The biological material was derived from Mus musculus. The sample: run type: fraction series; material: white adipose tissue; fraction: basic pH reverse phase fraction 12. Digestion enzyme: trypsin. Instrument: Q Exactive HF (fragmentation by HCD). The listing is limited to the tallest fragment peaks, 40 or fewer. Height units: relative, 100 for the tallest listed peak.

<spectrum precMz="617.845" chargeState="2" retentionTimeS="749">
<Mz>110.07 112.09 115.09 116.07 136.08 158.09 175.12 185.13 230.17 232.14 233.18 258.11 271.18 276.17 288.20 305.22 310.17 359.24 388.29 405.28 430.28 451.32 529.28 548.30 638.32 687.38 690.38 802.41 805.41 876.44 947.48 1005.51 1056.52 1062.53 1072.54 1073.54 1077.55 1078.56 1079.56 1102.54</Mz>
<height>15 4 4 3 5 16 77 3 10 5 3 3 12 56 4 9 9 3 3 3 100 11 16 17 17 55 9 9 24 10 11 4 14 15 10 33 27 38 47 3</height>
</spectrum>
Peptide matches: {"[+304.2071]-QDAADAALR": "99%"}
Elemental formula: C45[13C]7H88N14[15N]2O18
Calculated monoisotopic mass: 1233.6638 Da
Matched intensity: 51%
Bonds covered: 7 of 8
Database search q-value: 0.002
Observed mass: 1233.675 Da
Stretches of unproven order: none
Annotation: {"y4": 430.28, "y1": 175.12, "y7": 687.38, "b5": 805.41, "b2": 548.30, "y1-NH3": 158.09, "y2-NH3": 271.18, "b7": 947.48, "b6": 876.44, "intact tag": 305.22, "b4": 690.38, "y8": 802.41, "y2": 288.20, "imm. R-NH3": 112.09, "DAA internal": 258.11, "AL internal": 185.13, "y3": 359.24, "a1": 405.28}